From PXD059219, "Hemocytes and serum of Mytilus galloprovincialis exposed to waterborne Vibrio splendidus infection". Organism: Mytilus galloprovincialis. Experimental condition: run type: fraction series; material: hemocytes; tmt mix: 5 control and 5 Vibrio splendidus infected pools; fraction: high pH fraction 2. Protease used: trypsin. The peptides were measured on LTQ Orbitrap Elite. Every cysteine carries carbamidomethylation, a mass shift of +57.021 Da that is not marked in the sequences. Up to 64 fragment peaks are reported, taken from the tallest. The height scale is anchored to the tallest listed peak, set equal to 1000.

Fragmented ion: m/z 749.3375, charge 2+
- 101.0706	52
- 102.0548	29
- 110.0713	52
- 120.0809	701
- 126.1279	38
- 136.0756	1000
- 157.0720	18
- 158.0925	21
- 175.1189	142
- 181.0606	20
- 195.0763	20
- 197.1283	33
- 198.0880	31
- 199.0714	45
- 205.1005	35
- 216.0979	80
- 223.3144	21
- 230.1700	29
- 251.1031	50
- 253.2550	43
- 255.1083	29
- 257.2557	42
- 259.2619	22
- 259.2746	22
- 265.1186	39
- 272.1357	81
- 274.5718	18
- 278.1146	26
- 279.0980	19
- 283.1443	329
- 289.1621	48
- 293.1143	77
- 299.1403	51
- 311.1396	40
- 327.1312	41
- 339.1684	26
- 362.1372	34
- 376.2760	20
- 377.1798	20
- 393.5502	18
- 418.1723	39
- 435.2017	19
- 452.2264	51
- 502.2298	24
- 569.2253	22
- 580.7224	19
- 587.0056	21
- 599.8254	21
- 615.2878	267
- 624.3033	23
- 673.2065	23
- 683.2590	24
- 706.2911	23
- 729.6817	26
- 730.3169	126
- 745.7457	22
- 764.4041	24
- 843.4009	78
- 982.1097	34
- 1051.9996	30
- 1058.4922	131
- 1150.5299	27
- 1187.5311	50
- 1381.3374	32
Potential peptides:
1. FYESQIDYYNR, probability 0.99
Mods: none | Formula: C69H92N16O22 | Share of listed intensity explained: 76% | Species: Mytilus galloprovincialis | Measured neutral mass: 1496.660 Da
Identified fragments:
- Imm-Q, 101.0706
- Imm-E, 102.0548
- Imm-F, 120.0809
- Imm-Y, 136.0756
- y1-NH3, 158.0925
- y1, 175.1189
- int(SQ-H2O), 198.0880
- int(SQ), 216.0979
- int(DY-CO), 251.1031
- int(YE-CO), 265.1186
- y2-NH3, 272.1357
- int(YN), 278.1146
- int(DY), 279.0980
- a2, 283.1443
- y2, 289.1621
- int(YE), 293.1143
- b2, 311.1396
- y3-NH3, 435.2017
- y3, 452.2264
- y4, 615.2878
- y5, 730.3169
- y6, 843.4009
- y8, 1058.4922
- y9, 1187.5311